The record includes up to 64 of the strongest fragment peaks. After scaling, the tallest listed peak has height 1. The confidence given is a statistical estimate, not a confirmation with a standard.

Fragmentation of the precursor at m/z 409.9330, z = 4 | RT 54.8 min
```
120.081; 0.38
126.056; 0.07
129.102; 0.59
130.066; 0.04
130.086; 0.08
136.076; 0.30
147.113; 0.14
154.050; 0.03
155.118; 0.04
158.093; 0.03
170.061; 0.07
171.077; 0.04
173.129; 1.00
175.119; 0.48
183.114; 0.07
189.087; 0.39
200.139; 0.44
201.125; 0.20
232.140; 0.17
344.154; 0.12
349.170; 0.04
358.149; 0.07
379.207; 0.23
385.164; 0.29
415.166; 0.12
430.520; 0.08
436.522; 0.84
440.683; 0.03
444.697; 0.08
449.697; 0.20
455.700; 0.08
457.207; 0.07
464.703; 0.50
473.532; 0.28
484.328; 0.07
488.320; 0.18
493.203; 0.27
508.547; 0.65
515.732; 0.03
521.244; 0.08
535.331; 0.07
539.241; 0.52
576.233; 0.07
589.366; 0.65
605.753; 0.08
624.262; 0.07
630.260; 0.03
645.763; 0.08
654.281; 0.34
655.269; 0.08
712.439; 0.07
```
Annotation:
y1 +R	175.12
y2 +G	232.14
y3 +F	379.21
y4 +C(cam)	539.24
y10^2	605.75
y11^2 +P	654.28
y11^3	436.52
y13^3 +SE	508.55
b2 +LS	201.13
y1-NH3	158.09
y11-NH3^2	645.76
b2-H2O	183.11
a2	173.13
immonium F	120.08
immonium Y	136.08
Hits:
1) LSEPYKGIGDC(cam)FGR with a calcium ion in place of two protons (+37.947 Da) (unlocalised) | probable, 90%

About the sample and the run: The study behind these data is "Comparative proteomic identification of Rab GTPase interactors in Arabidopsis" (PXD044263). organism=Arabidopsis thaliana. The study sought candidate interactors of post-Golgi Rab GTPases in Arabidopsis roots. GFP-tagged RAB-A5c, RAB-A2a and RAB-G3f were pulled down with anti-GFP beads from crosslinked microsomes, with untagged wild-type Col-0 plants as control, about three replicates per line. Interactor lists were ranked by comparing the proteomes. Sample conditions: strain: Col-0; material: roots; treatment: naphthyl acetic acid; dose: 5 µM; time: 3 days after treatment (17 days growth); medium: 0.3x Murashige and Skoog, 1% sucrose, liquid; extract: anti-GFP co-immunoprecipitation of crosslinked microsomes. For digestion, trypsin was used. Mass spectrometer: Q Exactive.